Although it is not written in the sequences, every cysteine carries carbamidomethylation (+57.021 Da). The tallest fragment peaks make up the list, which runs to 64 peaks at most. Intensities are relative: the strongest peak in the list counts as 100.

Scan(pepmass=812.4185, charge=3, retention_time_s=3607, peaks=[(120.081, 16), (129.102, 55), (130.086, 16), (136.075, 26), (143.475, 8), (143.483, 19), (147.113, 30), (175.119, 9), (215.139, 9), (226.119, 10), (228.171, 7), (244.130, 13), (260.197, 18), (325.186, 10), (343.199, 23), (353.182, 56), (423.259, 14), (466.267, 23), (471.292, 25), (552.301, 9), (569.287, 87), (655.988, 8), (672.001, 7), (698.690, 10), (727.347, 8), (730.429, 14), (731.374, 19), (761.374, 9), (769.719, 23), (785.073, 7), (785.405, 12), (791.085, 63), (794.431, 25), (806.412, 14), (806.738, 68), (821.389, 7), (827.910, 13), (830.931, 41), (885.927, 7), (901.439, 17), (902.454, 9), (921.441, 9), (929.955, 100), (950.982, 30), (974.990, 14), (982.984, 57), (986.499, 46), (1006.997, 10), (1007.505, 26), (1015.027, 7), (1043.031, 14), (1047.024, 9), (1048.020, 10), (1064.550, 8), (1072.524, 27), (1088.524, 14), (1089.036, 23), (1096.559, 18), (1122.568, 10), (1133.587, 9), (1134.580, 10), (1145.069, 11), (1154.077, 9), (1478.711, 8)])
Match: KDVKPM[Oxidation]SQQFRDFFIEYLK
Est. probability: 99%
Modified residues: oxidation on M6; Formula: C113H171N27O31S; Calculated monoisotopic mass: 2434.2355 Da; Precursor mass error: -0.8 ppm; Explained intensity: 48%; Bond coverage: 9 of 18; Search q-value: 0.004; Protein match: Zinc finger protein sdc-3 (sdc-3, P34706); Order not fixed by the main ion series: P5-F14
Annotated peaks:
| m/z | ion |
|---|---|
| 120.081 | imm F |
| 129.102 | y1-H2O |
| 130.086 | y1-NH3 |
| 136.075 | imm Y |
| 147.113 | y1 |
| 226.119 | b2-H2O |
| 244.130 | b2 |
| 260.197 | y2 |
| 325.186 | b3-H2O |
| 343.199 | b3 |
| 423.259 | y3 |
| 471.292 | b4 |
| 552.301 | y4 |
| 731.374 | y17+++ |
| 769.719 | y18+++ |
| 791.085 | precursor-CH4SO+++ |
| 794.431 | y6-H2O |
| 806.412 | precursor-H2O+++ |
| 806.738 | precursor-NH3+++ |
| 885.927 | b14++ |
| 950.982 | y15-CH4SO++ |
| 982.984 | y15++ |
| 1006.997 | b16++ |
| 1015.027 | y16-CH4SO++ |
| 1047.024 | y16++ |
| 1088.524 | b17++ |
| 1096.559 | y17++ |
| 1145.069 | b18++ |
| 1154.077 | y18++ |

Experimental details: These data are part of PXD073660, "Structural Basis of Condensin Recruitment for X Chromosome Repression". The sample was sourced from Caenorhabditis elegans. Sample conditions: treatment: BS3 cross-linking; dose: 0.5 mM BS3; extract: in-gel trypsin digest of cross-linked bands. Protein digestion was performed with trypsin. Data acquired on Orbitrap Ascend.